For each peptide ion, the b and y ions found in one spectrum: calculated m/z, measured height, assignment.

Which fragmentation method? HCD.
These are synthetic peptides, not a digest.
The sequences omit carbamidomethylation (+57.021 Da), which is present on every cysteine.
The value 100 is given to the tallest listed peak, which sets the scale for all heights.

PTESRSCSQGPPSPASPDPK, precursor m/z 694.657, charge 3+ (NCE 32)
147.113	6	y1
199.108	7	b2
244.166	100	y2
328.150	2	b3
356.187	2	y7^2
359.193	3	y3
409.677	2	b7^2
448.230	2	y9^2
453.193	3	b8^2
456.245	10	y4
496.756	20	y10^2
517.222	5	b9^2
525.267	4	y11^2
543.277	6	y5
545.733	14	b10^2
594.259	11	b11^2
642.786	3	b12^2
658.315	2	b6
686.302	14	b13^2
711.367	27	y7
770.346	4	b15^2
798.399	9	y8
813.862	4	b16^2
818.346	3	b7
877.910	4	y17^2
895.452	41	y9
905.378	4	b8
919.902	10	b18^2
942.431	9	y18^2
992.505	13	y10
992.955	10	y19^2
1033.437	17	b9
1049.526	8	y11
1090.458	33	b10
1187.511	3	b11
1371.596	6	b13
1511.679	2	y15

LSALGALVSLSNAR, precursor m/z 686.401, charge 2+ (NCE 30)
175.119	8	y1
201.123	14	b2
246.156	4	y2
272.160	31	b3
360.199	8	y3
385.245	7	b4
442.266	6	b5
447.231	18	y4
513.303	22	b6
560.315	17	y5
586.343	2	y12^2
626.387	6	b7
647.347	78	y6
725.456	3	b8
746.416	82	y7
859.500	51	y8
930.537	30	y9
987.558	100	y10
1100.642	13	y11
1171.679	6	y12
1258.711	4	y13

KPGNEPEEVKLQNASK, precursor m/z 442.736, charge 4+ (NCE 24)
147.113	8	y1
226.155	13	b2
234.145	6	y2
263.635	6	b5^2
283.176	3	b3
305.182	4	y3
312.161	8	b6^2
376.682	8	b7^2
394.735	20	y7^2
397.219	22	b4
414.894	100	y11^3
419.225	9	y4
441.204	3	b8^2
444.269	39	y8^2
508.790	61	y9^2
526.262	86	b5
541.278	6	b15^3
547.281	12	y15^3
547.283	12	y5
573.312	49	y10^2
621.838	60	y11^2
660.367	14	y6
752.357	4	b7
788.462	5	y7

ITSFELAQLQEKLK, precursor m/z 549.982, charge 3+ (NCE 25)
147.113	2	y1
194.650	1	y3^2
215.139	18	b2
260.197	1	y2
302.171	1	b3
323.200	1	y5^2
379.742	1	y6^2
388.292	2	y3
443.771	1	y7^2
449.239	1	b4
479.290	1	y8^2
517.334	1	y4
535.832	4	y9^2
578.282	1	b5
600.353	7	y10^2
645.393	3	y5
673.888	10	y11^2
691.366	1	b6
694.875	1	b12^2
717.404	100	y12^2
751.417	1	b13^2
758.477	3	y6
762.403	1	b7
767.927	68	y13^2
886.536	3	y7
890.462	1	b8
957.573	4	y8
1070.657	2	y9
1199.699	1	y10
1388.742	1	b12

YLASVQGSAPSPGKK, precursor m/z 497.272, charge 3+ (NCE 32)
147.113	7	y1
215.145	2	y4^2
275.208	3	y2
277.155	39	b2
307.187	25	y6^2
332.229	2	y3
342.706	5	y7^2
348.192	8	b3
414.732	2	y9^2
429.282	65	y4
435.224	6	b4
478.762	15	y10^2
516.314	17	y5
528.296	13	y11^2
534.292	7	b5
571.812	15	y12^2
607.330	51	y13^2
613.367	100	y6
662.351	2	b6
663.872	13	y14^2
684.404	24	y7
719.372	2	b7
771.436	18	y8
806.404	1	b8
828.457	87	y9
956.516	21	y10
1055.584	3	y11
1142.616	2	y12

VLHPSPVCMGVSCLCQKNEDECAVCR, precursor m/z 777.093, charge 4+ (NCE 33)
175.119	29	y1
213.160	2	b2
267.655	4	b5^2
316.182	16	b6^2
333.147	7	y5^2
335.150	51	y2
350.219	91	b3
365.716	7	b7^2
434.218	45	y3
445.731	25	b8^2
447.271	2	b4
505.255	53	y4
511.252	7	b9^2
534.303	43	b5
539.762	36	b10^2
589.296	6	b11^2
631.356	11	b6
632.812	4	b12^2
640.772	15	y10^2
665.286	59	y5
704.801	6	y11^2
730.425	100	b7
733.006	2	b19^3
739.306	2	y18^3
784.816	42	y12^2
794.328	56	y6
841.358	30	y13^2
890.455	60	b8
909.355	39	y7
921.374	37	y14^2
964.890	98	y15^2
1014.424	17	y16^2
1021.496	14	b9
1038.398	24	y8
1042.934	49	y17^2
1078.517	73	b10
1099.005	2	b19^2
1108.455	21	y18^2
1152.441	51	y9
1177.586	15	b11
1188.470	6	y19^2
1280.536	23	y10
1408.594	10	y11
1568.625	8	y12

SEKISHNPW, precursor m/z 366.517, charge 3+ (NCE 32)
173.092	74	b3^2
205.097	92	y1
217.082	83	b2
302.150	100	y2
341.680	42	b6^2
345.177	29	b3
398.701	49	b7^2
458.261	39	b4
545.293	33	b5
682.352	88	b6
796.395	19	b7

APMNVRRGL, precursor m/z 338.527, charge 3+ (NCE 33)
132.102	2	y1
169.097	1	b2
345.224	3	y3
357.722	12	y6^2
423.242	100	y7^2
471.769	47	y8^2
845.477	1	y7

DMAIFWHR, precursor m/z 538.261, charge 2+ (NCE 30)
175.119	15	y1
247.075	65	b2
312.178	14	y2
318.112	65	b3
323.166	8	y4^2
379.708	9	y5^2
415.227	15	y6^2
431.196	8	b4
480.747	5	y7^2
498.257	32	y3
578.264	2	b5
645.326	100	y4
758.410	46	y5
764.344	1	b6
829.447	57	y6
901.403	1	b7

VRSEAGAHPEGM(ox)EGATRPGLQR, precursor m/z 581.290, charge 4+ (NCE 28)
175.119	4	y1
404.707	60	b8^2
453.233	3	b9^2
472.251	4	b4
478.275	18	y9^2
505.584	100	y14^3
517.754	7	b10^2
546.265	3	b11^2
551.271	12	y15^3
570.336	3	y5
584.941	5	b17^3
617.636	12	y18^3
644.825	10	y12^2
671.347	26	b7
673.994	4	b20^3
684.304	8	b13^2
689.661	5	y20^3
709.346	8	y13^2
716.680	7	b21^3
757.873	65	y14^2
808.406	29	b8

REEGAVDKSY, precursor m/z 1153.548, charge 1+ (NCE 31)
286.151	3	b2
397.208	1	y3
415.194	13	b3
472.215	2	b4
512.235	2	y4
543.252	1	b5
642.321	5	b6
739.362	1	y7
757.348	100	b7
868.405	5	y8
885.442	6	b8
972.474	3	b9
997.447	3	y9